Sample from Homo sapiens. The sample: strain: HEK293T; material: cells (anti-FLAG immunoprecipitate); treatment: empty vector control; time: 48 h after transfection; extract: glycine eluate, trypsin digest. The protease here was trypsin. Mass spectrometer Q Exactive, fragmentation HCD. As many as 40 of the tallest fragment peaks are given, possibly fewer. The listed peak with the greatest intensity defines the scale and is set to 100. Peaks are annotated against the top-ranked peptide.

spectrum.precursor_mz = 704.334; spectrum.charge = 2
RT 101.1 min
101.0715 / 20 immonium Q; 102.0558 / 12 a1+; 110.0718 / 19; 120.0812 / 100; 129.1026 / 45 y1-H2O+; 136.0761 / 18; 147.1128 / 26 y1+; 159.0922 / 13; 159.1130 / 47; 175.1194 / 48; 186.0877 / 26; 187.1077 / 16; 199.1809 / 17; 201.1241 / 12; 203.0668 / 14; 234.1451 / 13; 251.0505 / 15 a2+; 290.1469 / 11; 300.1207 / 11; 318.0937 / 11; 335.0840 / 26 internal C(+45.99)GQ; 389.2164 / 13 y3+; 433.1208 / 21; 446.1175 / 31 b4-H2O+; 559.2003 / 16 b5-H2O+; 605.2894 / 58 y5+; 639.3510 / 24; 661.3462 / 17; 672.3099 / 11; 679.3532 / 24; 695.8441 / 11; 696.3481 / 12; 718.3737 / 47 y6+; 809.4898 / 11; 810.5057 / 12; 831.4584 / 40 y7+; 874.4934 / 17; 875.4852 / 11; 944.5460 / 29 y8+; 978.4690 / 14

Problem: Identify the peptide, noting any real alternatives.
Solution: EC(+45.99)GQLLISENQK (confidence 0.99)

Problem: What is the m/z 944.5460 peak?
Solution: m/z 944.5460 is y8+: the last 8 residues (LLISENQK), charge 1+.